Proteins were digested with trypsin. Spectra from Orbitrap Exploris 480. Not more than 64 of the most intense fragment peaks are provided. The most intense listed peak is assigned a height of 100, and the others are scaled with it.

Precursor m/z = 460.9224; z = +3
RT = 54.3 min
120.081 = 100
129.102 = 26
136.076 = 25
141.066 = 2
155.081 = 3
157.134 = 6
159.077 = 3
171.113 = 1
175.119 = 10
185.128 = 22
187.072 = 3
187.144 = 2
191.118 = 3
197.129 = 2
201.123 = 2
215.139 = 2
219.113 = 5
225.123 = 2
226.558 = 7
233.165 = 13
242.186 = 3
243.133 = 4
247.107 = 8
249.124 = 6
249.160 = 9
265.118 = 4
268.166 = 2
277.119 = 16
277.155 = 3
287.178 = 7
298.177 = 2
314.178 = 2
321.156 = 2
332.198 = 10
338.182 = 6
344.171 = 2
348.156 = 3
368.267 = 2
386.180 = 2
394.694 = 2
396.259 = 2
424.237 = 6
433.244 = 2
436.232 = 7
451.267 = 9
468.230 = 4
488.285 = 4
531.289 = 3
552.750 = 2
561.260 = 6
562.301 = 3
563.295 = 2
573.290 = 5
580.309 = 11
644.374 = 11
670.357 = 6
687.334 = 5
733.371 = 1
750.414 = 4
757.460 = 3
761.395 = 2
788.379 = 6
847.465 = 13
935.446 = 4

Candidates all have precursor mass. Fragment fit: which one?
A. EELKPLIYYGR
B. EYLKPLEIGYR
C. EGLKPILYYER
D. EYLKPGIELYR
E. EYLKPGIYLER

Choice D (EYLKPGIELYR). Compare the matched b and y ions: 1 for A, 6 for B, 2 for C, 8 for D and 6 for E.

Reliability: confident, 98%
Fragment matches: {"imm Y": 136.076, "y7": 847.465, "y4": 580.309, "y1": 175.119, "y3": 451.267, "y7++": 424.237, "b6-H2O": 670.357, "y2": 338.182, "y6": 750.414, "a2": 265.118, "y8++": 488.285, "y4-H2O": 562.301, "int. PGI": 268.166, "y2-NH3": 321.156, "int. LKPG": 396.259}